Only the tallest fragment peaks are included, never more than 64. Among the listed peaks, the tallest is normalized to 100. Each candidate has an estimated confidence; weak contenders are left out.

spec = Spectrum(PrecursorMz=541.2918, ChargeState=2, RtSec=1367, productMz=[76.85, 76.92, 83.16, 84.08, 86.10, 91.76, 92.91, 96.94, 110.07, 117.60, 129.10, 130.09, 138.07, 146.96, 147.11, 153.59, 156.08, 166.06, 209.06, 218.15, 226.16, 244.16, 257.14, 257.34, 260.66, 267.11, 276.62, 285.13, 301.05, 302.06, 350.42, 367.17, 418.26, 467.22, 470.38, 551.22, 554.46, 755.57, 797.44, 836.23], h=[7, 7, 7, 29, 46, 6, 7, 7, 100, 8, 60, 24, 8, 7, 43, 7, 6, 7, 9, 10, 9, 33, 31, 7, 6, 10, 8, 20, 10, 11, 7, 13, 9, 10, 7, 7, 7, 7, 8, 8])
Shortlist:
* HFHELSLAK - 99%
Mods: none
Formula: C50H76N14O13
Backbone bonds with an ion: 5 of 8
Protein match: Thiopurine S-methyltransferase (tpm, A0A0K2GB89)
Taxon: Nitrospira moscoviensis
Observed mass: 1080.569 Da
Interpreted peaks: 84.08 [Imm-K-NH3], 86.10 [Imm-L/I], 110.07 [Imm-H], 129.10 [y_1-H2O], 130.09 [y_1-NH3], 147.11 [y_1], 218.15 [y_2], 257.14 [a_2], 267.11 [int HE], 285.13 [b_2], 367.17 [b_6-H2O 2+], 418.26 [y_4], 467.22 [int HELS], 551.22 [b_4], 797.44 [y_7]

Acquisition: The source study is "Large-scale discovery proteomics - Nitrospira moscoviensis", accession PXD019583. The analysed material came from Nitrospira moscoviensis. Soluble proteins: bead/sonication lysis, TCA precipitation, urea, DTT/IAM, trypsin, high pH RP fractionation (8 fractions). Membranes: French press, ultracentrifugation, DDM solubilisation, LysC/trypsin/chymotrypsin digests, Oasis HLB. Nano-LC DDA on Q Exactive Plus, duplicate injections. Sample conditions: run type: fraction series; strain: M-1; genome: NZ_CP011801.1; material: cells; medium: NOB mineral salts medium with nitrite; setting: membrane bioreactor, steady state; extract: soluble protein fraction, high pH reversed-phase fractionated; fraction: high pH fraction 4. The digestion used trypsin.